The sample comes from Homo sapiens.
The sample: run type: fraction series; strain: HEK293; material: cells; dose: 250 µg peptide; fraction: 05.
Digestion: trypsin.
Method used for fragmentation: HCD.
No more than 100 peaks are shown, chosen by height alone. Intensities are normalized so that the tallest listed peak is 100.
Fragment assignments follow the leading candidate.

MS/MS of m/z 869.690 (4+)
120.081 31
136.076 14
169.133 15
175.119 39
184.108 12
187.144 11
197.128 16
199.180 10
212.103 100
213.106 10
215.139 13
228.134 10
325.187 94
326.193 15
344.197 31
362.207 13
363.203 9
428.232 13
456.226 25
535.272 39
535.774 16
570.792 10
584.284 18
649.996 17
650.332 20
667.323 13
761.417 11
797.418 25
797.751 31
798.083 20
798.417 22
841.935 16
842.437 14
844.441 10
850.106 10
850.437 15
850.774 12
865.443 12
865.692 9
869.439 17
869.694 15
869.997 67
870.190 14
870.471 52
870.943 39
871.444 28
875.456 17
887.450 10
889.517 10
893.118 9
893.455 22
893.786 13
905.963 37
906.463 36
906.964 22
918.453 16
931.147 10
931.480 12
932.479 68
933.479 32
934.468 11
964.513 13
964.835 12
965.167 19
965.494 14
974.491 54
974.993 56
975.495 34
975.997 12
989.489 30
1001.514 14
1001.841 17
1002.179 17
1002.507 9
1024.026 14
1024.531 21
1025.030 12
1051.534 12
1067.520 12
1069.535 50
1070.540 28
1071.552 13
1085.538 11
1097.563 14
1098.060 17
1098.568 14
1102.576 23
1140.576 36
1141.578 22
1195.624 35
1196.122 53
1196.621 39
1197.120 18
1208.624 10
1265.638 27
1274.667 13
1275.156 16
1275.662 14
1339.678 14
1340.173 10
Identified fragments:
175.119  y1
761.417  y7
875.456  y8
932.479  y9
1069.535  y10
535.272  y10++
1140.576  y11
570.792  y11++
841.935  y16++
905.963  y18++
974.491  y19++
649.996  y19+++
1024.026  y20++
1097.563  y21++
1195.624  y23++
797.418  y23+++
1274.667  y25++
850.106  y25+++
893.118  y26+++
212.103  b2
325.187  b3
456.226  b4
584.284  b5
1085.538  b10
934.468  b27+++
1051.534  y10-H2O
1265.638  y25-H2O++
667.323  b6-H2O
1067.520  b10-H2O
184.108  a2
428.232  a4
869.439  parent++++
169.133  internal PV-CO
187.144  internal TL-CO
197.128  internal PV
215.139  internal TL
228.134  internal NL
344.197  internal PVF
120.081  imm(F)
213.106  b2 isotope
326.193  b3 isotope
535.774  y10++ isotope
650.332  y19+++ isotope
797.751  y23+++ isotope
798.083  y23+++ 2nd isotope
798.417  y23+++ 3rd isotope
842.437  y16++ isotope
850.437  y25+++ isotope
850.774  y25+++ 2nd isotope
869.694  parent++++ isotope
893.455  y26+++ isotope
893.786  y26+++ 2nd isotope
906.463  y18++ isotope
906.964  y18++ 2nd isotope
933.479  y9 isotope
974.993  y19++ isotope
975.495  y19++ 2nd isotope
975.997  y19++ 3rd isotope
1024.531  y20++ isotope
1025.030  y20++ 2nd isotope
1070.540  y10 isotope
1071.552  y10 2nd isotope
1098.060  y21++ isotope
1098.568  y21++ 2nd isotope
1141.578  y11 isotope
1196.122  y23++ isotope
1196.621  y23++ 2nd isotope
1197.120  y23++ 3rd isotope
Best hit: PNLMQTLEGTPVFVHAGPFANIAHGNSSIIADR selected as M+1 (90%)
Intensity explained: 75%
Backbone bonds with an ion: 19 of 32
Organism: Homo sapiens
Measured neutral mass: 3474.731 Da (M+1 peak)